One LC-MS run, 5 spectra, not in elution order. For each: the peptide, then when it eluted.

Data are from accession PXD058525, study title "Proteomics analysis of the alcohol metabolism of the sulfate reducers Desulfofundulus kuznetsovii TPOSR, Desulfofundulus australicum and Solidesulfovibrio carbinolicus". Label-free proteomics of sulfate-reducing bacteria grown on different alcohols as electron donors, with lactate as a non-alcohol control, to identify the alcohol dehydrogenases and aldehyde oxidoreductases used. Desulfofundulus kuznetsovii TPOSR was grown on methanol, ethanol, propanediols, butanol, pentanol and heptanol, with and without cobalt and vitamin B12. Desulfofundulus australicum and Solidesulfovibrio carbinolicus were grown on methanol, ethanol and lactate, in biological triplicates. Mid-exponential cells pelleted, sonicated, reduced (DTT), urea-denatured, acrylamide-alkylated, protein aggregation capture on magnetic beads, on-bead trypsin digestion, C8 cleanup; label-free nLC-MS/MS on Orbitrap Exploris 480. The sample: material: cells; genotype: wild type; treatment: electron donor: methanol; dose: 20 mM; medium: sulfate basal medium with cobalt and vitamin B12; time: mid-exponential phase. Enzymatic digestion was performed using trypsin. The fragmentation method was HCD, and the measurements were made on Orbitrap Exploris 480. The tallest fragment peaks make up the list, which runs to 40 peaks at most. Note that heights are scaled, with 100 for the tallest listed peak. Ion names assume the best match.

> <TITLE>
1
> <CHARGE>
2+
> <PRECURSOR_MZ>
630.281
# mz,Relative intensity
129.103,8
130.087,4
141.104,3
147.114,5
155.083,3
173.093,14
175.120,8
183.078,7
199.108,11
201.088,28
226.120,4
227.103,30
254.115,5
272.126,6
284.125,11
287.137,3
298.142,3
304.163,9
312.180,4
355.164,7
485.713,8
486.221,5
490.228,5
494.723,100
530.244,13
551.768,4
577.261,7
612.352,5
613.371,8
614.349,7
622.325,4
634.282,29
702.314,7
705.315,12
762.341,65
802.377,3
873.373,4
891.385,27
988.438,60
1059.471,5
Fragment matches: y1 at 175.120, y2 at 304.163, y4 at 490.228, y5 at 577.261, y6 at 634.282, y7 at 705.315, y8 at 762.341, y9 at 891.385, y10 at 988.438, y10(2+) at 494.723, y11 at 1059.471, y11(2+) at 530.244, b2 at 201.088, b3 at 272.126, y2-NH3 at 287.137, y9-H2O at 873.373, y10-H2O(2+) at 485.713, b2-H2O at 183.078, b3-H2O at 254.115, a2 at 173.093, internal PE-CO at 199.108, internal PE at 227.103, internal PEG at 284.125, internal APE at 298.142, internal APEG at 355.164
Candidate sequences:
* EAAPEGAGSGEER, probability 0.99
RT (min): 8.3

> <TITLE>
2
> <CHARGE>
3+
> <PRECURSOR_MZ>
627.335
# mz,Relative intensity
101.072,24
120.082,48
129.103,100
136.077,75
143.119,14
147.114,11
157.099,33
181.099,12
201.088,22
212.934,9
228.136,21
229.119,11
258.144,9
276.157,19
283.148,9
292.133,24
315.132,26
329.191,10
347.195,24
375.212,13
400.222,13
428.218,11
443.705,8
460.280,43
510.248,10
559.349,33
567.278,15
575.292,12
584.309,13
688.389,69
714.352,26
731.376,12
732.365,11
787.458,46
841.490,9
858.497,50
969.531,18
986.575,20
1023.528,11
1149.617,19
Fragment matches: y1 at 147.114, y2 at 276.157, y3 at 347.195, y4 at 460.280, y5 at 559.349, y6 at 688.389, y7 at 787.458, y8 at 858.497, y10 at 1149.617, b2 at 157.099, b3 at 228.136, b6 at 584.309, b7 at 731.376, y2-H2O at 258.144, y9-NH3 at 969.531, b6-NH3 at 567.278, b7-NH3 at 714.352, a2 at 129.103, internal AE at 201.088, internal VE at 229.119, internal YQ at 292.133, internal AEN at 315.132, internal AENL at 428.218, imm(Q) at 101.072, imm(F) at 120.082, imm(Y) at 136.077
Candidate sequences:
* GVAENLFYQAVEVLAEK, probability 0.99
RT (min): 56.0

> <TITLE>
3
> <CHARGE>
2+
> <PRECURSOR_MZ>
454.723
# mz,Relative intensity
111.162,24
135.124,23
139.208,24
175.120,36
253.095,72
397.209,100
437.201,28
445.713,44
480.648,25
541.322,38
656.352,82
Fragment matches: y1 at 175.120, y4 at 541.322, y5 at 656.352, y6(2+) at 397.209, b2 at 253.095, precursor-H2O(2+) at 445.713
Candidate sequences:
* DHDKHTR, probability 0.99
RT (min): 5.3

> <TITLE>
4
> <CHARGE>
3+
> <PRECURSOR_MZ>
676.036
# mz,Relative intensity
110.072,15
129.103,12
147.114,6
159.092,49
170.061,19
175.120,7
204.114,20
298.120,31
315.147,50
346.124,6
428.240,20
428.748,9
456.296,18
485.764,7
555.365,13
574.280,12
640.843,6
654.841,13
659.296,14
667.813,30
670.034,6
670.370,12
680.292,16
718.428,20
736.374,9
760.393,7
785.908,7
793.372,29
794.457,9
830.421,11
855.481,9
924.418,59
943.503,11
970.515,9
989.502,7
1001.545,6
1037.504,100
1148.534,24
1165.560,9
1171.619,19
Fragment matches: y1 at 175.120, y4 at 456.296, y5 at 555.365, y6 at 718.428, y7 at 855.481, y8 at 970.515, y8(2+) at 485.764, b7 at 830.421, b8 at 943.503, b10 at 1171.619, b11(2+) at 654.841, b12(2+) at 736.374, b13(2+) at 785.908, precursor-H2O(3+) at 670.034, imm(H) at 110.072, precursor-H2O(3+)+i at 670.370
Candidate sequences:
* RQDYLPGLLDHYVPIAR, probability 0.99
RT (min): 34.7

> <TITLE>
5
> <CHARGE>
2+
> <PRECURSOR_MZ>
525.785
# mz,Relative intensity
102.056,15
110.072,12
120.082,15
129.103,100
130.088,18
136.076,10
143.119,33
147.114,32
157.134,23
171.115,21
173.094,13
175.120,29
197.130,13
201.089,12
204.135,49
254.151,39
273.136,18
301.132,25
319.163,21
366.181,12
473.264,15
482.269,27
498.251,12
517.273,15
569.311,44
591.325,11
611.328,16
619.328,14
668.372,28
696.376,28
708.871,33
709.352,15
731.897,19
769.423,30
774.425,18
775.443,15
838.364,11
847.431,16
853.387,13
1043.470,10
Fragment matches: y1 at 147.114, y2 at 204.135, y5 at 569.311, b2 at 201.089, b5 at 482.269, b6 at 619.328, b8 at 847.431, y1-H2O at 129.103, y1-NH3 at 130.088, a1 at 102.056, a2 at 173.094, precursor-NH3(2+) at 517.273, internal LHD at 366.181, imm(H) at 110.072
Candidate sequences:
* EAAPLHDIGK, probability 0.95
RT (min): 19.7